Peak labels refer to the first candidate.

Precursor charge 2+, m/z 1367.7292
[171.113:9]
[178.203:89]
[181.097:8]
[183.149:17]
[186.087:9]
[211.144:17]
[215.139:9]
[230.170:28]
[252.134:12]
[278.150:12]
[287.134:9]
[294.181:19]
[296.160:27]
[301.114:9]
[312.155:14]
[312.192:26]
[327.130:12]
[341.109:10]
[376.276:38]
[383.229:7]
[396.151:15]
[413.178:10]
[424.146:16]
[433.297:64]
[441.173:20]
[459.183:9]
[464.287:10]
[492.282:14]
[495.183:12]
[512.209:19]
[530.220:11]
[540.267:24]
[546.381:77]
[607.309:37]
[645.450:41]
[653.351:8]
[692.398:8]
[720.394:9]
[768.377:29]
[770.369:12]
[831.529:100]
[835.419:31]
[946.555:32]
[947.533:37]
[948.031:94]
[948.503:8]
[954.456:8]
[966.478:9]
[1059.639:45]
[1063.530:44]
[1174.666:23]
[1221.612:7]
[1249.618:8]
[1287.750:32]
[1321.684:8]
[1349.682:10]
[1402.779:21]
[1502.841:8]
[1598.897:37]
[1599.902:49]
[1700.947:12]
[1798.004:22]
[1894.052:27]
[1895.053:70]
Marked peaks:
y1 +K[+229.1629] 376.276
y2 +G 433.297
y3 +L 546.381
y4 +V 645.450
y5 +W 831.529
y6 +D 946.555
y7 +L 1059.639
y8 +D 1174.666
y9 +L 1287.750
y10 +D 1402.779
y12 +PV 1598.897
y15 +PPT 1894.052
y15 2+ 947.533
b3 +TGQ 287.134
b5 +GD 459.183
b6 +A 530.220
b4-NH3 327.130
b5-H2O 441.173
b6-H2O 512.209
int(LG) 171.113
int(PL-CO) 183.149
int(GQ) 186.087
int(PL) 211.144
int(LT) 215.139
int(TPP-H2O) 278.150
int(PLT-H2O) 294.181
int(TPP) 296.160
int(QGD) 301.114
int(PVD) 312.155
int(PLT) 312.192
int(APLT) 383.229
int(PPTPV) 492.282
int(PVDLD) 540.267
int(PPTPVD) 607.309
int(PVDLDL) 653.351
whole tag 230.170
y12 M+1 1599.902
Peptide matches:
* TGQGDAPLTPPTPVDLDLDWVLGK[+229.1629] (prob. 0.99)
PTMs: a TMT 6/10/11-plex tag on K24
Elemental formula: C121[13C]4H197N28[15N]O39
Precursor error: +0.4 ppm
Matched intensity: 63%
Bond coverage: 15 of 23
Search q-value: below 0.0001
From protein: Phosphoribosylformylglycinamidine synthase (Pfas, Q5SUR0)
Neutral mass: 2733.444 Da
Order not shown by the fragments: T1-Q3, G4-D5, P7-T9, P10-T12, P13-V14

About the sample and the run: The sample analysed here came from Mus musculus. Conditions of this sample: run type: fraction series; material: liver; genotype: Hlcs floxed; time: 24 h fasted; tmt mix: eGFP-injected control and iCre-injected Hlcs liver knockout; fraction: 3. Proteolytic enzyme: trypsin. The peptide ions were fragmented by HCD; the mass spectrometer was Orbitrap Fusion Lumos.